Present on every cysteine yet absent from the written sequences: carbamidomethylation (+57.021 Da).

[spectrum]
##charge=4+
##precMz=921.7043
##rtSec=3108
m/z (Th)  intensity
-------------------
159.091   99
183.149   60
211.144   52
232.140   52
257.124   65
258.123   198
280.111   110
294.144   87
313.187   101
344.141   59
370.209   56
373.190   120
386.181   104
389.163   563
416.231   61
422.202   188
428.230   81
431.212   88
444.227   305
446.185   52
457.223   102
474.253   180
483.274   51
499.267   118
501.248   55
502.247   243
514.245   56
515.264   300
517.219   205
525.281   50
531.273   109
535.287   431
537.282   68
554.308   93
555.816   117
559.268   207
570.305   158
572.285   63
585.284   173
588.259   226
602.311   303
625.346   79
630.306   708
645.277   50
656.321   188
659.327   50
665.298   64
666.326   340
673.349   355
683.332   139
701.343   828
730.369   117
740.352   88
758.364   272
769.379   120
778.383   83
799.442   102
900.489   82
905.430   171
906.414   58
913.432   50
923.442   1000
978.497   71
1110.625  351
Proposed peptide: HAGDLGNITVGDDGTATFTITDCQIPLTGPNSIVGR, probability 0.60
Observed mass: 3682.788 Da
Marked peaks: 232.140 (y2), 431.212 (b9-H2O++), 555.816 (y11++), 665.298 (b7), 778.383 (b8), 799.442 (y8), 900.489 (y9), 978.497 (b10), 1110.625 (y11)

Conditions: Sample origin: Arabidopsis thaliana. The sample: material: anthers; time: flower stage 12-15; genotype: QQS overexpression (35S:QQS-Flag); extract: anti-FLAG immunoprecipitation. Digestion: trypsin. The peptide ions were fragmented by HCD; the mass spectrometer was LTQ.